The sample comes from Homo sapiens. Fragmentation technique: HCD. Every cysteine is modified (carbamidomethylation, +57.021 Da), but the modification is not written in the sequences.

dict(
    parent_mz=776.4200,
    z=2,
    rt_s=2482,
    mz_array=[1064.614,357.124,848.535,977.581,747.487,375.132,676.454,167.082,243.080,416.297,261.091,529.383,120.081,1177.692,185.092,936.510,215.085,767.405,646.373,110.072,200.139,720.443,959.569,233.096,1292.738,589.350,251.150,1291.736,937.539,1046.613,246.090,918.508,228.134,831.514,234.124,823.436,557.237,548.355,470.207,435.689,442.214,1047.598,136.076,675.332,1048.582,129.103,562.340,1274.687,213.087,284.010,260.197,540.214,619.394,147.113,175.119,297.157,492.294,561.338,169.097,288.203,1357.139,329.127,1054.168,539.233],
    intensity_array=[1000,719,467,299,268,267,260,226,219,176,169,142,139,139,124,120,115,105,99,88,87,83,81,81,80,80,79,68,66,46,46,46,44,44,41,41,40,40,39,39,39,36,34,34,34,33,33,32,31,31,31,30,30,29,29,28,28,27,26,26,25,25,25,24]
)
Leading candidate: EMNLSETAFIRKL
Probability correct: 90%
PTMs: none | Chemical formula: C68H114N18O21S | Mass error: +8.2 ppm | Protein: Phenazine biosynthesis-like domain-containing protein (PBLD, P30039) | Organism: Homo sapiens | Measured neutral mass: 1550.825 Da | Order taken from the database: E1-M2, K12-L13
Peak assignments:
- 120.08: imm F
- 200.14: int. NL-CO
- 228.13: int. NL
- 233.10: a2
- 243.08: b2-H2O
- 246.09: int. MN
- 260.20: y2
- 261.09: b2
- 357.12: b3-H2O
- 375.13: b3
- 416.30: y3
- 470.21: b4-H2O
- 529.38: y4
- 557.24: b5-H2O
- 589.35: y10++
- 646.37: y11++
- 676.45: y5
- 747.49: y6
- 767.41: parent-H2O++
- 831.51: y7-NH3
- 848.54: y7
- 959.57: y8-H2O
- 977.58: y8
- 1064.61: y9
- 1177.69: y10
- 1291.74: y11
- 1292.74: y11 isotope